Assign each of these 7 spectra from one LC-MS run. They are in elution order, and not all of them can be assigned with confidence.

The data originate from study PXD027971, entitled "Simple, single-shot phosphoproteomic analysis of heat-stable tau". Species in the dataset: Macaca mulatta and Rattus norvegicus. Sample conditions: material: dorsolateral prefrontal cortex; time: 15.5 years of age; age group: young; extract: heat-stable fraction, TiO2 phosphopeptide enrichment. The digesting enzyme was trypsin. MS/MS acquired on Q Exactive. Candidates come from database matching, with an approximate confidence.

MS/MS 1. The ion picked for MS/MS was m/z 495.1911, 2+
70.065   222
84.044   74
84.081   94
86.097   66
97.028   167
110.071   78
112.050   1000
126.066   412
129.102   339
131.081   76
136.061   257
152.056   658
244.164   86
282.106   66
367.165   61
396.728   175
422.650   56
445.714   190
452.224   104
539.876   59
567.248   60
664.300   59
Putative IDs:
  SAS[+79.9663]PDYNR | fair
  S[+79.9663]ASPDYNR | speculative
Peak identities for the first candidate:
70.065  imm. P
131.081  a2
367.165  y6-98^2
452.224  y3
567.248  y4
664.300  y5

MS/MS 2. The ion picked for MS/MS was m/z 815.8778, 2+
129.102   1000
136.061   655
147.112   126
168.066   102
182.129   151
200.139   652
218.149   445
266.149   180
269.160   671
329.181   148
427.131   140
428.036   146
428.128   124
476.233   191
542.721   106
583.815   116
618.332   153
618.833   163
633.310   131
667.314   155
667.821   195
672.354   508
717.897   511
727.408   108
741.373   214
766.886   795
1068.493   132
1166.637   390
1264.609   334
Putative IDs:
  AKS[+79.9663]PVTKS[+79.9663]PVEEAK | firm
Bond coverage: 7 of 13 | Stretches of unproven order: A1-K2, P4-V5, T6-S8, P9-V10
Peak identities:
129.102  y1-18
147.112  y1
182.129  b2-18
200.139  b2
218.149  y2
269.160  b3-98
329.181  y3-18
476.233  y4
667.314  y12-98^2
667.821  y12-98^2 M+1
672.354  y6
741.373  y7-98
766.886  precursor-98^2
1068.493  y9
1166.637  y11-98
1264.609  y11

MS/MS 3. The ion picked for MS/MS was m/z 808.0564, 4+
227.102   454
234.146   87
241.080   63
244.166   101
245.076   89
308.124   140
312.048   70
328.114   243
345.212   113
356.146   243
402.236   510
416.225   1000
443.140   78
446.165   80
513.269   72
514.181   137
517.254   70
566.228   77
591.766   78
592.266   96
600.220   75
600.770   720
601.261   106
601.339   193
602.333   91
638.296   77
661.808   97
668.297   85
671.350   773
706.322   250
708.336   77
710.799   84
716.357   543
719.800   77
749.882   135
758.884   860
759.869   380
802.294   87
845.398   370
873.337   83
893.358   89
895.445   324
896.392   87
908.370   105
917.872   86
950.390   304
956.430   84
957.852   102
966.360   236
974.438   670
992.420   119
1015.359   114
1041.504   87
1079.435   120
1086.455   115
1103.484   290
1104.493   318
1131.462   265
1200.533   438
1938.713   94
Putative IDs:
  DPDDASEAHGS[+79.9663]SS[+79.9663]REEAGAPEEEDAQGPTK | speculative
  DPDDASEAHGS[+79.9663]S[+79.9663]SREEAGAPEEEDAQGPTK | speculative
  DPDDASEAHGSS[+79.9663]S[+79.9663]REEAGAPEEEDAQGPTK | speculative
  DPDDAS[+79.9663]EAHGS[+79.9663]SSREEAGAPEEEDAQGPTK | speculative
Peak identities for the first candidate:
328.114  b3
345.212  y3
356.146  int PEE
402.236  y4
443.140  b4
513.269  y5-17
514.181  b5
591.766  y11-18^2
592.266  y11-17^2
600.770  y11^2
601.339  y6
716.357  y7
802.294  b15-98^2
845.398  y8
956.430  y9-18
966.360  b19-98^2
974.438  y9
1015.359  b19^2
1086.455  y10-17
1103.484  y10
1104.493  y10 M+1
1200.533  y11

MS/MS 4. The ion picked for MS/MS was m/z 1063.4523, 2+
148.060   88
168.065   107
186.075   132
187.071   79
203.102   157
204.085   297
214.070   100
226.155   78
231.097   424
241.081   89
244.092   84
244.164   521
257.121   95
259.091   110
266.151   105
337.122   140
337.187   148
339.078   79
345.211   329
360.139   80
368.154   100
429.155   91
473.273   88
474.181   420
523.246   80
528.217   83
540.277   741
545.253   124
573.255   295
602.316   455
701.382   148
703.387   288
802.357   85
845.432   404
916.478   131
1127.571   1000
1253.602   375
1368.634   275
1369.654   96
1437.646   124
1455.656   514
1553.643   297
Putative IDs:
  TEENVSDGS[+79.9663]PNAGSVEQTPK | firm
Bond coverage: 12 of 19 | Protein's organism: Macaca mulatta | Stretches of unproven order: T1-E2, S6-S9, P10-N11, G13-S14, P19-K20
Peak identities:
203.102  a2
226.155  y2-18
231.097  b2
241.081  int EE-18
244.092  int EN
244.164  y2
259.091  int EE
345.211  y3
360.139  b3
473.273  y4
474.181  b4
545.253  a5
573.255  b5
602.316  y5
701.382  y6
845.432  y8
916.478  y9
1127.571  y11
1253.602  y13-98
1368.634  y14-98
1455.656  y15-98
1553.643  y15

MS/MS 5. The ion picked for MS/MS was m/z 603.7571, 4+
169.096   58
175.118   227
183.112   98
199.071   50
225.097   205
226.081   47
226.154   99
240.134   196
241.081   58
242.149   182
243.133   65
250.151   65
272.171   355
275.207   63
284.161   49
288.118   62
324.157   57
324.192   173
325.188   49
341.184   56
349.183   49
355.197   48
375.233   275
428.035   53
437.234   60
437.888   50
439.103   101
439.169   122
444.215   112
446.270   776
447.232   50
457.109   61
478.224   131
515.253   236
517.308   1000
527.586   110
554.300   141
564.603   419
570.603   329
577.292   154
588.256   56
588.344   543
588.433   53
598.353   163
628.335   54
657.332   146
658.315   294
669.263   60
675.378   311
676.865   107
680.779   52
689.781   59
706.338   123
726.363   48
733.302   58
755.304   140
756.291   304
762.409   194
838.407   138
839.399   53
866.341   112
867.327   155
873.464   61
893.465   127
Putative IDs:
  HSDSGS[+79.9663]DSKHDATASSSSAAATVR | speculative
  HSDS[+79.9663]GSDSKHDATASSSSAAATVR | speculative
  HSDSGSDS[+79.9663]KHDATASSSSAAATVR | speculative
  HSDSGSDSKHDAT[+79.9663]ASSSSAAATVR | speculative
Peak identities for the first candidate:
175.118  y1
225.097  b2
250.151  y5-18^2
288.118  int DAT
375.233  y3
446.270  y4
517.308  y5
588.344  y6
675.378  y7
689.781  b14-98^2
733.302  b15-98^2
762.409  y8

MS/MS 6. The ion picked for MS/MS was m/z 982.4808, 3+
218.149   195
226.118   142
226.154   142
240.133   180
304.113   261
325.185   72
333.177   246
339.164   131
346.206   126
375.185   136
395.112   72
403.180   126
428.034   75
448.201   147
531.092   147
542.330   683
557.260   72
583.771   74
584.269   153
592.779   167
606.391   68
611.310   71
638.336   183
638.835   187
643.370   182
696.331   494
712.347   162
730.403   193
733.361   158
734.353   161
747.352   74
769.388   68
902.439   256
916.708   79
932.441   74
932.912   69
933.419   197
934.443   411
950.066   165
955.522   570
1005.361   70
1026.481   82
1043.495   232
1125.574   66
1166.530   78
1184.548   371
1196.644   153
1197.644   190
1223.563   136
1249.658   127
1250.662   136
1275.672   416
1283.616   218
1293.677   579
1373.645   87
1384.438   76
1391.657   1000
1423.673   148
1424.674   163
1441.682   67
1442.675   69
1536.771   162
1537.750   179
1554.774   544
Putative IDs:
  KQEGPATQADSAVGTLPATS[+79.9663]PQSTPVQAK | good
  KQEGPATQADSAVGTLPAT[+79.9663]SPQSTPVQAK | speculative
Bond coverage: 14 of 28 | Protein's organism: Macaca mulatta | Stretches of unproven order: K1-A6, T7-D10, G14-T15, P17-A18, T19-S20, P21-Q22, P25-V26, A28-K29
Peak identities for the first candidate:
218.149  y2
226.118  int PQ
240.133  b2-17
325.185  int PVQ
346.206  y3
542.330  y5
557.260  b11^2
583.771  b12-18^2
584.269  b12-17^2
592.779  b12^2
611.310  b6
643.370  y6
696.331  y13^2
712.347  b15-18^2
730.403  y7
769.388  b16-17^2
955.522  y9
1026.481  b10
1125.574  y11-98
1166.530  b12-18
1184.548  b12
1223.563  y11
1283.616  b13
1293.677  y13-98
1373.645  y13-18
1391.657  y13
1423.673  b15-18
1424.674  b15-17
1441.682  b15
1442.675  b15 M+1
1536.771  b16-18
1537.750  b16-17
1554.774  b16

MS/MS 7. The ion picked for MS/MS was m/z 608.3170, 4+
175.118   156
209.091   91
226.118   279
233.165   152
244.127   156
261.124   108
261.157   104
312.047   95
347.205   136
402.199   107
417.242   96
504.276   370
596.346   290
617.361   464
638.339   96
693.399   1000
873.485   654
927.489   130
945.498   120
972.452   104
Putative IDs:
  DKIFLPSGSLADKSPT[+79.9663]PPNLPR | fair
  DKIFLPSGSLADKS[+79.9663]PTPPNLPR | speculative
Protein's organism: Macaca mulatta
Peak identities for the first candidate:
175.118  y1
226.118  b2-18
233.165  int IF-28
244.127  b2
261.157  int IF
347.205  y6^2
402.199  int ADKS
504.276  b4
596.346  y5
617.361  b5
693.399  y6
873.485  y8-98
927.489  b9-18
945.498  b9